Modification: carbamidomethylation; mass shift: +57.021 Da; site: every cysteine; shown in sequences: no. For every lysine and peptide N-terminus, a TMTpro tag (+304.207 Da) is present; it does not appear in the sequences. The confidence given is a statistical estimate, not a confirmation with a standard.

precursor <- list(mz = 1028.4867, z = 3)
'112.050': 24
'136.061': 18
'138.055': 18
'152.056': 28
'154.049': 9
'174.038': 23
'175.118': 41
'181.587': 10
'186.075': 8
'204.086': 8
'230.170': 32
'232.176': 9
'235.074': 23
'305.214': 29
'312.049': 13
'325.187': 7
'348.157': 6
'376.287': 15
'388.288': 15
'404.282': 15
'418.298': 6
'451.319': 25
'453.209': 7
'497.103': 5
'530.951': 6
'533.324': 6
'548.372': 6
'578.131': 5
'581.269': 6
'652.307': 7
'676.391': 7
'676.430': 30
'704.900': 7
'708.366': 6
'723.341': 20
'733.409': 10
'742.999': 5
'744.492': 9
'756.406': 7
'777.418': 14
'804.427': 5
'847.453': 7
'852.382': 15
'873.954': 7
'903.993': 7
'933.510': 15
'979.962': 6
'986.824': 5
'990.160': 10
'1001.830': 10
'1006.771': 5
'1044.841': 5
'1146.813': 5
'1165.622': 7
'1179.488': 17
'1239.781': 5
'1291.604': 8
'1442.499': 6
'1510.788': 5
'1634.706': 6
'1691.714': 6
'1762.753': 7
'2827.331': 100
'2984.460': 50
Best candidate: VEKEEAGGGGGGGIS[+79.9663]EEEAAQYDR
Conf.: 0.99
PTMs: phosphorylation on S15
Chemical formula: C113[13C]14H202N31[15N]4O51P
Error: +0.2 ppm
Share of listed intensity explained: 28%
Bonds covered: 13 of 23
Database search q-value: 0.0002
From protein: SUMO-activating enzyme subunit 1 (Sae1, Q9R1T2)
Species: Mus musculus
Stretches of unproven order: K3-G7, S15-E17, Y22-D23
Ions assigned: 175.118 (y1), 453.209 (y3), 581.269 (y4), 652.307 (y5), 723.341 (y6), 852.382 (y7), 404.282 (b1), 533.324 (b2), 676.391 (b7++), 704.900 (b8++), 733.409 (b9++), 847.453 (b13++), 903.993 (b14++), 1179.488 (y10-H3PO4), 1634.706 (y17-H3PO4), 1691.714 (y18-H3PO4), 1762.753 (y19-H3PO4), 1291.604 (y23-H3PO4++), 376.287 (a1), 305.214 (intact tag)

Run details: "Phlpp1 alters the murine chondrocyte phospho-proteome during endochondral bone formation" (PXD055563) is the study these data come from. Taxon: Mus musculus. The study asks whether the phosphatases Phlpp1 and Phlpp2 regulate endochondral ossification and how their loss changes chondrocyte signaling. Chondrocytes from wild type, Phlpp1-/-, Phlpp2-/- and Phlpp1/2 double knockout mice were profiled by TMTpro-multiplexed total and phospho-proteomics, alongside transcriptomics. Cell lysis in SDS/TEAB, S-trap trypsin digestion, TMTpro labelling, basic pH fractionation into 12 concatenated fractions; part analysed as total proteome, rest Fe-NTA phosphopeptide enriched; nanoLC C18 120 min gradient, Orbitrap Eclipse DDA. The sample: material: chondrocytes; extract: phosphopeptide enriched (Fe-NTA); fraction: 01. Proteins were cut into peptides with trypsin.